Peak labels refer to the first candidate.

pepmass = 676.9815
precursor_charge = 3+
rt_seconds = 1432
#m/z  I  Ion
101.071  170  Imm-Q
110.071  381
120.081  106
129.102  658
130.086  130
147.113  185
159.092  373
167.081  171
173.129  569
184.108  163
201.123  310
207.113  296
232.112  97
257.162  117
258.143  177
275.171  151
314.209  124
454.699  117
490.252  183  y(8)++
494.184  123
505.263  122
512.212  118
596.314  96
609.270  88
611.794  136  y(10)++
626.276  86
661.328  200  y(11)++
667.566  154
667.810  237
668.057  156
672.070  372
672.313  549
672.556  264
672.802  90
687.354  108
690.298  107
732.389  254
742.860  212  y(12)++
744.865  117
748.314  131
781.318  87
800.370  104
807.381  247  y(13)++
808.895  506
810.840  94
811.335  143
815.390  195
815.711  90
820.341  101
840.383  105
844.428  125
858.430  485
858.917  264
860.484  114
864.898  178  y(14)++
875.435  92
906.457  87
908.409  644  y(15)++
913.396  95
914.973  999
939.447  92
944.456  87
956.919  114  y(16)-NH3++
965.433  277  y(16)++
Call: VNSDEYVQDGEEGLYRR
Match confidence: very high, 99%
Theoretical neutral mass: 2027.9185 Da | Error: +2.1 ppm | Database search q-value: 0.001 | From protein: Cytochrome c domain-containing protein (Celly_0453, F0R9G6) | Protein positions: 921-937 | Organism: Cellulophaga lytica | Precursor neutral mass: 2027.923 Da

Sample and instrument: The study covers Cellulophaga lytica and Pseudosulfitobacter pseudonitzschiae. Sample details: material: cells from agar colonies; medium: RMAR agar (1.2% agar). Proteolytic enzyme: trypsin. Fragmentation: HCD; instrument: Orbitrap Exploris 480.